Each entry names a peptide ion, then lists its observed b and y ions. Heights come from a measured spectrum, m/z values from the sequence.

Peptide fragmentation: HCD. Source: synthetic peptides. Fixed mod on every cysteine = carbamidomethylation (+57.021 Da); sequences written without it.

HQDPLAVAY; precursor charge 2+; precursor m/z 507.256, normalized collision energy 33
• 182.081 -- 72 "y1"
• 239.606 -- 1 "b4^2+"
• 253.118 -- 36 "y2"
• 266.125 -- 14 "b2"
• 296.148 -- 5 "b5^2+"
• 331.666 -- 11 "b6^2+"
• 352.187 -- 1 "y3"
• 381.152 -- 30 "b3"
• 381.201 -- 1 "b7^2+"
• 416.719 -- 2 "b8^2+"
• 478.204 -- 10 "b4"
• 591.289 -- 28 "b5"
• 662.326 -- 100 "b6"
• 761.394 -- 40 "b7"
• 832.431 -- 12 "b8"

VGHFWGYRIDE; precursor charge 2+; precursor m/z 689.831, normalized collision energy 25
• 148.060 -- 1 "y1"
• 263.087 -- 2 "y2"
• 294.156 -- 56 "b3"
• 376.171 -- 1 "y3"
• 441.224 -- 32 "b4"
• 502.248 -- 8 "b8^2+"
• 532.273 -- 7 "y4"
• 558.791 -- 9 "b9^2+"
• 611.786 -- 100 "y9^2+"
• 616.304 -- 31 "b10^2+"
• 627.304 -- 18 "b5"
• 640.296 -- 28 "y10^2+"
• 684.325 -- 4 "b6"
• 695.336 -- 7 "y5"
• 752.357 -- 38 "y6"
• 847.389 -- 3 "b7"
• 938.437 -- 72 "y7"
• 1003.490 -- 3 "b8"
• 1085.505 -- 51 "y8"
• 1116.574 -- 2 "b9"
• 1231.601 -- 1 "b10"
• 1279.585 -- 1 "y10"

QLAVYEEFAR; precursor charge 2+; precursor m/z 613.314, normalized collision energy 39
• 175.119 -- 34 "y1"
• 242.150 -- 20 "b2"
• 246.156 -- 7 "y2"
• 313.187 -- 20 "b3"
• 393.224 -- 27 "y3"
• 522.267 -- 33 "y4"
• 651.310 -- 42 "y5"
• 814.373 -- 100 "y6"
• 913.441 -- 40 "y7"
• 984.479 -- 97 "y8"
• 1097.563 -- 9 "y9"

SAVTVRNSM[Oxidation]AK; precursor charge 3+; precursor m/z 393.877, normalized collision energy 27
• 147.113 -- 55 "y1"
• 159.076 -- 19 "b2"
• 218.150 -- 13 "y2"
• 258.145 -- 3 "b3"
• 411.219 -- 9 "y7^2+"
• 461.742 -- 57 "y8^2+"
• 511.277 -- 100 "y9^2+"
• 546.795 -- 23 "y10^2+"

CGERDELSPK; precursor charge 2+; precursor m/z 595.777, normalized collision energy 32
• 147.113 -- 16 "y1"
• 244.166 -- 100 "y2"
• 331.198 -- 14 "y3"
• 374.140 -- 3 "b6^2+"
• 422.730 -- 4 "y7^2+"
• 444.282 -- 6 "y4"
• 474.198 -- 4 "b8^2+"
• 522.724 -- 3 "b9^2+"
• 618.230 -- 9 "b5"
• 747.273 -- 24 "b6"
• 860.357 -- 16 "b7"
• 947.389 -- 73 "b8"
• 973.495 -- 4 "y8"

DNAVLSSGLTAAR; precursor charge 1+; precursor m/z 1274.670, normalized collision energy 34
• 175.119 -- 39 "y1"
• 230.077 -- 9 "b2"
• 246.156 -- 5 "y2"
• 301.114 -- 25 "b3"
• 317.193 -- 8 "y3"
• 400.183 -- 23 "b4"
• 418.241 -- 5 "y4"
• 513.267 -- 8 "b5"
• 531.325 -- 2 "y5"
• 588.346 -- 8 "y6"
• 600.299 -- 5 "b6"
• 675.378 -- 7 "y7"
• 744.352 -- 4 "b8"
• 762.410 -- 7 "y8"
• 857.436 -- 4 "b9"
• 875.495 -- 3 "y9"
• 974.563 -- 4 "y10"
• 1045.600 -- 4 "y11"
• 1159.643 -- 100 "y12"

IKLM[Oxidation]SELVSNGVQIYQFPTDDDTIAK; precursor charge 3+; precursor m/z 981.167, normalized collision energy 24
• 147.113 -- 2 "y1"
• 218.150 -- 5 "y2"
• 331.234 -- 2 "y3"
• 432.282 -- 2 "y4"
• 488.235 -- 8 "y9^2+"
• 547.309 -- 2 "y5"
• 561.769 -- 6 "y10^2+"
• 594.818 -- 9 "b11^2+"
• 625.799 -- 2 "y11^2+"
• 662.336 -- 3 "y6"
• 707.330 -- 5 "y12^2+"
• 708.382 -- 14 "b13^2+"
• 718.380 -- 7 "b6"
• 764.924 -- 8 "b14^2+"
• 777.362 -- 2 "y7"
• 831.464 -- 5 "b7"
• 846.455 -- 4 "b15^2+"
• 878.410 -- 6 "y8"
• 910.485 -- 6 "b16^2+"
• 930.533 -- 11 "b8"
• 975.463 -- 100 "y9"
• 984.019 -- 3 "b17^2+"
• 1006.484 -- 3 "y18^2+"
• 1122.531 -- 35 "y10"
• 1131.608 -- 4 "b10"
• 1188.629 -- 3 "b11"
• 1250.590 -- 11 "y11"
• 1287.698 -- 9 "b12"
• 1413.653 -- 21 "y12"
• 1526.737 -- 6 "y13"

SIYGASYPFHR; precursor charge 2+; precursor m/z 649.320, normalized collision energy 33
• 175.119 -- 25 "y1"
• 201.123 -- 33 "b2"
• 312.178 -- 7 "y2"
• 364.187 -- 3 "b3"
• 421.208 -- 9 "b4"
• 439.219 -- 5 "y7^2+"
• 459.246 -- 6 "y3"
• 467.730 -- 7 "y8^2+"
• 549.262 -- 27 "y9^2+"
• 556.299 -- 88 "y4"
• 719.362 -- 29 "y5"
• 806.394 -- 66 "y6"
• 877.432 -- 30 "y7"
• 934.453 -- 100 "y8"
• 1097.516 -- 90 "y9"